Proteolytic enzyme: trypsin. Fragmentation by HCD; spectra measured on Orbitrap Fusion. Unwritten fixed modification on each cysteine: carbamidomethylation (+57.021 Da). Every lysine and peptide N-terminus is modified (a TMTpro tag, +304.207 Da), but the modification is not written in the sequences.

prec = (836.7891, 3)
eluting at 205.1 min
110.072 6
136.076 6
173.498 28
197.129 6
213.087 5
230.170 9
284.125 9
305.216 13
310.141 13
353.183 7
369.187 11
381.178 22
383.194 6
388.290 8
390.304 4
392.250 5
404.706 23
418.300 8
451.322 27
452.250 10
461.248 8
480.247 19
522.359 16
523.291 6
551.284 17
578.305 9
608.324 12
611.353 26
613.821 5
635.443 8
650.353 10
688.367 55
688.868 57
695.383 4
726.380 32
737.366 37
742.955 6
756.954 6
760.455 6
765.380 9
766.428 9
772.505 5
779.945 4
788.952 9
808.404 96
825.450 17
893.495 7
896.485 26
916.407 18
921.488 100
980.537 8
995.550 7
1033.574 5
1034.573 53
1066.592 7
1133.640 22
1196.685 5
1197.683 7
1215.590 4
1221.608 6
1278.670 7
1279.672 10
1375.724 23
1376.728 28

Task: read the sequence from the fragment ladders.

Taking the precursor at m/z 836.7891 with its charge of 3+, we get a neutral mass of 2507.345 Da.

y series, reading in from the C-terminus, initial value water plus a proton (19.018):
y1 451.322: +432.304 = K(+304.21)
y2 611.353: +160.031 = C(+57.02)
y3 726.380: +115.027 = D
y4 825.450: +99.070 = V
y5 896.485: +71.035 = A
y6 995.550: +99.065 = V
y7 1066.592: +71.042 = A
y9 1278.670: +212.078 = a gap, perhaps D + P
y10 1375.724: +97.054 = P
Difference between MH+ and the last y ion: 1132.63 = unidentified residues

With a proton (1.007) as the starting point, the b ladder from the N-terminus reads:
b1 392.250: +391.243 = S with the terminal +304.21
b3 608.324: +216.074 = a gap, perhaps D + T, or E + S
b4 737.366: +129.042 = E
b5 808.404: +71.038 = A
b6 921.488: +113.084 = L/I
b7 1034.573: +113.085 = L/I
b8 1133.640: +99.067 = V

Result: S[216.074]EALLVP[212.078]AVAVDCK, incomplete where a mass is shown. I and L are not distinguished.

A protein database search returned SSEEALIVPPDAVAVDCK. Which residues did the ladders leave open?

216.074: SE, 216.075 by calculation
212.078: PD, 212.080 by calculation
Whole peptide: calculated 2507.344 Da, measured 2507.345.

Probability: 99%
Identified fragments:
int VP	197.13
int PD	213.09
int PDA	284.13
tag ion	305.22
int PPD	310.14
int PPDA	381.18
int PDAV	383.19
b1	392.25
y1	451.32
int PPDAV	480.25
int PPDAVA	551.28
b3	608.32
y2	611.35
y10(2+)	688.37
y10(2+) isotope	688.87
y3	726.38
b4	737.37
b5	808.40
y4	825.45
a6	893.50
y5	896.49
b6	921.49
y6	995.55
b7	1034.57
y7	1066.59
b8	1133.64
y9	1278.67
y9 isotope	1279.67
y10	1375.72
y10 isotope	1376.73
Probably mixed in: LVQDYGLESEVAQHLAK (3+), giving y2 522.36, y3 635.44, b4 760.46, y4 772.51, b6 980.54